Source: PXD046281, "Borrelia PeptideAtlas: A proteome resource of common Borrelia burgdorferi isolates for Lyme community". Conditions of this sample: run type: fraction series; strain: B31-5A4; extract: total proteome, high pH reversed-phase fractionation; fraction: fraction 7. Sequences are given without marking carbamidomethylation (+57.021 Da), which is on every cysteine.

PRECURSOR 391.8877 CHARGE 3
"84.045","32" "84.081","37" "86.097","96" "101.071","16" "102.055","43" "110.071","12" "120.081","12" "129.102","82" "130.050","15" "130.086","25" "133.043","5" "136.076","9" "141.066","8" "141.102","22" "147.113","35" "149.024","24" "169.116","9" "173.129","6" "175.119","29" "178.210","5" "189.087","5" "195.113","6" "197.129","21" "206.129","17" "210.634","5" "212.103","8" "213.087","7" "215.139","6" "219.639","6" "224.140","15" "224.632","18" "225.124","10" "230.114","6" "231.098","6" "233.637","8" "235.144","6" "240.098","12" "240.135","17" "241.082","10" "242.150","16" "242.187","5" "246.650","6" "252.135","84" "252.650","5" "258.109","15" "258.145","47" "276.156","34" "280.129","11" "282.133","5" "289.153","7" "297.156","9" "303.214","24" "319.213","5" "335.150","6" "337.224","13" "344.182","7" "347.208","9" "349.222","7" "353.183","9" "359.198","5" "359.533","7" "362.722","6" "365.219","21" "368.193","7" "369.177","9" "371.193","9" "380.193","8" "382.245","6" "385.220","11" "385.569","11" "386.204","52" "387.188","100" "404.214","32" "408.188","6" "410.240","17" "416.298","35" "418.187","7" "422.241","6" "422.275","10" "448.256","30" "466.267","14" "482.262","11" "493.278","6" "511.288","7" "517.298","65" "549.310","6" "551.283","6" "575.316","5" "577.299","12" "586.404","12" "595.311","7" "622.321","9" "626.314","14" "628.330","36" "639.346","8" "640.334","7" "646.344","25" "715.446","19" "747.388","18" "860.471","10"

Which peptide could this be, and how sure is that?
[Acetyl]-SKLGNSEIRK (90%)

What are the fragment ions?
imm(L/I) (86.097), y1-H2O (129.102), b2 (258.145), a1 (102.055), imm(K-NH3) (84.081), y1 (147.113), y3 (416.298), imm(E-H2O) (84.045), y1-NH3 (130.086), y2 (303.214), b2-H2O (240.135), b4-H2O (410.240), b1 (130.050)

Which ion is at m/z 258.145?
m/z 258.145, ion b2, the first 2 residues (SK), charge 1+.

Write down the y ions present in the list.
y1, y2 and y3.